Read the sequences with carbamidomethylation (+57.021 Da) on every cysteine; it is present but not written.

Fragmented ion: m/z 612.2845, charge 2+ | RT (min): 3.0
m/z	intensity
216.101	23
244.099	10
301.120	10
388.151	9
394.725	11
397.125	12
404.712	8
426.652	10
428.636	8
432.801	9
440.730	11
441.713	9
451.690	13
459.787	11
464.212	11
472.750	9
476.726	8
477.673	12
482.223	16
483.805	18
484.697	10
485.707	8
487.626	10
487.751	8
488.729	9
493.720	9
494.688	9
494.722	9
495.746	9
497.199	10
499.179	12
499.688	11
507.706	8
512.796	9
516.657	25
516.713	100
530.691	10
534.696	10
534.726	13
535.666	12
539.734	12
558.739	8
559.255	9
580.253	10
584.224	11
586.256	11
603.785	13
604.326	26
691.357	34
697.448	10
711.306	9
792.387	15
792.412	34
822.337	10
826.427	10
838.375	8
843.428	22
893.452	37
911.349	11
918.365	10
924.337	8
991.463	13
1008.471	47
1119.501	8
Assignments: 604.326 y5, 691.357 y6, 792.412 y7, 893.452 y8, 1008.471 y9, 216.101 b2, 991.463 y9-NH3, 495.746 y9-H2O 2+, 1119.501 y10-NH3, 603.785 precursor-NH3 2+
Proposed peptide: SQDTTSQSLEK (0.99)
Molecular formula: C48H82N14O23 | Intensity explained: 27% | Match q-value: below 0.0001 | Taxon: Bos taurus | Neutral mass: 1222.554 Da | Order taken from the database: S1-Q2, Q7-K11

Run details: Sample origin: Bos taurus. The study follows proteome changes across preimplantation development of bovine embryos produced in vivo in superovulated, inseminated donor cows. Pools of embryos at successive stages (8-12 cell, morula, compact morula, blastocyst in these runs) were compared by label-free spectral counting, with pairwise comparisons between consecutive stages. Experimental condition: strain: Holstein (donor dams); material: pooled embryos; setting: developed in vivo; time: blastocyst. Enzyme: trypsin. Source instrument: timsTOF Pro.